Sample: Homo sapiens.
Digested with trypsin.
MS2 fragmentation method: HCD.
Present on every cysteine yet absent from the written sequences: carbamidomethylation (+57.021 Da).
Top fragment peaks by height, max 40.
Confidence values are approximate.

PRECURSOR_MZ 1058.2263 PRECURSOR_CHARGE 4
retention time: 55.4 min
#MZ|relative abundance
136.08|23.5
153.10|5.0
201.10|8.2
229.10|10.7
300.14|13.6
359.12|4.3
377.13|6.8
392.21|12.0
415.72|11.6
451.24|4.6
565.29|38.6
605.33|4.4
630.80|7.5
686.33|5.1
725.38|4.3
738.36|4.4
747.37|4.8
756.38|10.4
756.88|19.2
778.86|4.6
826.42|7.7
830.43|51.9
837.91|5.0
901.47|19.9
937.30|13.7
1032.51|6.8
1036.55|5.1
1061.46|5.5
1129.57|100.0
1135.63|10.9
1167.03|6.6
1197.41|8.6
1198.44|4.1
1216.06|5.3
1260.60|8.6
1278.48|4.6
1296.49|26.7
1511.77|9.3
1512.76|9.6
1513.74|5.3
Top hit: AFDEDEDDPYVPM[Oxidation]RPGVATPLVSSSDYMPMAPQNVSASK (90%)
Mods: oxidation on M13
Molecular formula: C182H277N45O65S3
Precursor error: -3.6 ppm
Share of listed intensity explained: 76%
Bond coverage: 12 of 38
Protein match: Insulin receptor substrate 4 (IRS4, O14654)
Location: 691-729
Species: Homo sapiens
Precursor neutral mass: 4228.876 Da
Residues the ladder does not order: A1-D8, P9-Y10, P12-T19, P20-V22, S23-Y27, P32-Q33, N34-V35, S36-K39
Interpreted peaks:
- immonium Y, 136.08
- b2-H2O, 201.10
- internal MP, 229.10
- internal PMA, 300.14
- internal SSSD, 377.13
- y4, 392.21
- y8++, 415.72
- y9++, 451.24
- y11++, 565.29
- y6, 605.33
- y12++, 630.80
- y8, 830.43
- y9, 901.47
- b8, 937.30
- y10, 1032.51
- b19++, 1061.46
- y11, 1129.57
- b10, 1197.41
- b22++, 1216.06
- y12, 1260.60
- b11-H2O, 1278.48
- b11, 1296.49